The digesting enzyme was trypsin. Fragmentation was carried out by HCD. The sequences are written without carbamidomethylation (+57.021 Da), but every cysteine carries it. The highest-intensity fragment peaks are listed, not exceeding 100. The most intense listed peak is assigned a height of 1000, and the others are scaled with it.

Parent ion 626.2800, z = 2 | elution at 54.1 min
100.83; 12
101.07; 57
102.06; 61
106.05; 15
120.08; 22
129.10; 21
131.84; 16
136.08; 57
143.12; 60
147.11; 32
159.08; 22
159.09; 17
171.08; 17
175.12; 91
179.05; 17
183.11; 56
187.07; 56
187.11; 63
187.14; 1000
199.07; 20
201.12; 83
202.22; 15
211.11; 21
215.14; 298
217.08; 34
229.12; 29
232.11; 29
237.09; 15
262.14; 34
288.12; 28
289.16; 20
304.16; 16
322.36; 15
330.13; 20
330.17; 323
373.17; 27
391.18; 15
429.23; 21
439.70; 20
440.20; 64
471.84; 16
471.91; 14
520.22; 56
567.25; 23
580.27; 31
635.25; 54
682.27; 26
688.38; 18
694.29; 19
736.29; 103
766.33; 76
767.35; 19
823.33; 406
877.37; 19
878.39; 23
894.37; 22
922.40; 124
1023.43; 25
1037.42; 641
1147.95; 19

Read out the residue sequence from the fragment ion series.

The precursor m/z of 626.2800 at charge 2+ translates to a neutral mass of 1250.545 Da.

The y-ion series, read from the C-terminus, with a start of 19.018 (water plus a proton):
y1 147.11: +128.09 = K
y2 262.14: +115.03 = D
y3 391.18: +129.04 = E
y4 520.22: +129.04 = E
y5 635.25: +115.03 = D
y6 736.29: +101.04 = T
y7 823.33: +87.04 = S
y8 922.40: +99.07 = V
y9 1037.42: +115.02 = D
From the end of the y ladder to the whole peptide (MH+): 214.13 = a gap consistent with L/I + T

The b-ion series, read from the N-terminus, with a start of 1.007 (one proton):
b2 215.14: +214.13 = a gap consistent with L/I + T
b3 330.17: +115.03 = D
b4 429.23: +99.06 = V

Combined: [214.13]DVSTDEEDK. These steps give only the mass of each gap.

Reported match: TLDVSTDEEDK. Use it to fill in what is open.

214.13: TL, 214.132 by calculation
Calculated mass 1250.551 Da; observed 1250.545 Da.

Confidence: 99%
Assignments:
  147.11 y1
  262.14 y2
  391.18 y3
  520.22 y4
  635.25 y5
  736.29 y6
  823.33 y7
  922.40 y8
  1037.42 y9
  215.14 b2
  330.17 b3
  429.23 b4
  129.10 y1-H2O
  373.17 y3-H2O
  567.25 y10-NH3(2+)
  187.14 a2
  187.11 int. VS
  199.07 int. TD-H2O
  201.12 int. LD-CO
  217.08 int. TD
  229.12 int. LD
  102.06 immonium E